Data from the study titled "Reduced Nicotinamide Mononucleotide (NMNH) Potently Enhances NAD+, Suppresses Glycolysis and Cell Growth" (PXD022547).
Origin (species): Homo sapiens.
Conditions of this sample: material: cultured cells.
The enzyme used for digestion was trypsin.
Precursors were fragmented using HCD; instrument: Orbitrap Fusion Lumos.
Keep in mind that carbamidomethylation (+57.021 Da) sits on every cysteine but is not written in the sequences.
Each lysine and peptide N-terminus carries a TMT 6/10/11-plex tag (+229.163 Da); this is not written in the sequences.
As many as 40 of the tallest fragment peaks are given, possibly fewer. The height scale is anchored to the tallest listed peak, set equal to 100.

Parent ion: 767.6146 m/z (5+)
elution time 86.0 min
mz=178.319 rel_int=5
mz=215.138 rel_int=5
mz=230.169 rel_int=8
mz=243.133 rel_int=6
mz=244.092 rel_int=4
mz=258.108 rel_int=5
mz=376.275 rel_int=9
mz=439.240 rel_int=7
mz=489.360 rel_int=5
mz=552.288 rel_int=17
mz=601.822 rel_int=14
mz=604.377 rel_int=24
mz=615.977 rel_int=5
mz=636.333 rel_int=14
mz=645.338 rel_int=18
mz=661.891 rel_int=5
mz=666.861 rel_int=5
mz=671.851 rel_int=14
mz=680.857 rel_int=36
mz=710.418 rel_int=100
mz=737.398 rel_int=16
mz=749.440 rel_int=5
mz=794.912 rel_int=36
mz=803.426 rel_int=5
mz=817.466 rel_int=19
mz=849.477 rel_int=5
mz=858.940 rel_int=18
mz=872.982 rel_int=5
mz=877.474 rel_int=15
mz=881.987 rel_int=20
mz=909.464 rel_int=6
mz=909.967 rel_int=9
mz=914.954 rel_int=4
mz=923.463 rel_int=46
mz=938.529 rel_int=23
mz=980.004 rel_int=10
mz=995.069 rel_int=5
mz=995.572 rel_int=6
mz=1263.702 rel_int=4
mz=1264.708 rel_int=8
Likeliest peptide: RDNYVPEVSALDQEIIEVDPDTKEMLK
P(correct): 0.99
Close rivals: -
PTMs: only the fixed ones; Chemical formula: C160[13C]12H280N37[15N]3O55S; Taxon: Homo sapiens; Measured neutral mass: 3833.037 Da; Order not fixed by the main ion series: R1-V5, P6-E7, V18-D19, T22-K23, E24-M25
Labelled peaks:
mz,ion
376.28,y1 +K
489.36,y2 +L
749.44,y4 +EM
604.38,y6++ +TK
661.89,y7++ +D
710.42,y8++ +P
817.47,y10++ +VD
881.99,y11++ +E
938.53,y12++ +I
995.07,y13++ +I
877.47,b5
439.24,b5++
552.29,b7++ +PE
601.82,b8++ +V
645.34,b9++ +S
680.86,b10++ +A
737.40,b11++ +L
794.91,b12++ +D
858.94,b13++ +Q
923.46,b14++ +E
980.00,b15++ +I
872.98,y11-H2O++
636.33,b9-H2O++
671.85,b10-H2O++
914.95,b14-NH3++
849.48,a5
215.14,internal-EI-CO
243.13,internal-EI
244.09,internal-DQ
258.11,internal-QE
230.17,tag ion
995.57,y13++ 13C